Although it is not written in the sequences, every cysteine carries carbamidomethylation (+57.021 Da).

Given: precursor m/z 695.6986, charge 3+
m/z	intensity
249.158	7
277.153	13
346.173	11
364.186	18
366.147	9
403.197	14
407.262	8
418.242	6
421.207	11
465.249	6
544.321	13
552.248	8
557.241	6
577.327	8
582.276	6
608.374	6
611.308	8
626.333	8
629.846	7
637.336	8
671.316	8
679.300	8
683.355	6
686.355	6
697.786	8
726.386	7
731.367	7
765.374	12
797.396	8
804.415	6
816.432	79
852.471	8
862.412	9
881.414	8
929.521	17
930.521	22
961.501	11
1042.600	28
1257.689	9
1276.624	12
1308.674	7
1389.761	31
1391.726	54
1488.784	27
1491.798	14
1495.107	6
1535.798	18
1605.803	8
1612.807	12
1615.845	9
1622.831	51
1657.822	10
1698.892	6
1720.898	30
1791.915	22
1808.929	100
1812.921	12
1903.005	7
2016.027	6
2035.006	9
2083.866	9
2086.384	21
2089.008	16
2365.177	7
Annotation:
y3 +FLK 407.26
y4 +H 544.32
y7 +ASN 816.43
y8 +L 929.52
y9 +L 1042.60
y11 +SQ 1257.69
y13 +FM 1535.80
y14 +S 1622.83
y16 +SV 1808.93
y17++ +L 961.50
b2 +YL 277.15
b3 +S 364.19
y12-NH3++ 686.36
y14-NH3 1605.80
y16-NH3 1791.92
b3-H2O 346.17
a2 249.16
internal-SFM 366.15
internal-SVSF 421.21
Hits:
1) YLSVSFMSQLLASNHFLK (confidence 99%)
Molecular formula: C97H149N23O26S; Calculated monoisotopic mass: 2084.0765 Da; Mass error: -1.2 ppm; Cleavages seen: 11 of 17; Protein's organism: Mus musculus

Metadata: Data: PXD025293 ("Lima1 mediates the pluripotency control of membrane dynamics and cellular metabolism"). The analysed material came from Mus musculus. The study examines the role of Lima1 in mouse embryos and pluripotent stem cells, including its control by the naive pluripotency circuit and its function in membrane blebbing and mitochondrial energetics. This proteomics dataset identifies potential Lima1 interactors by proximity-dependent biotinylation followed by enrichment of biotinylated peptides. The sample: treatment: proximity-dependent biotinylation of Lima1 interactors; extract: anti-biotin antibody enrichment of biotinylated peptides. The enzyme used for digestion was trypsin. The instrument in this experiment was timsTOF Pro. Charge deconvolution was applied to those fragments whose charge was readable.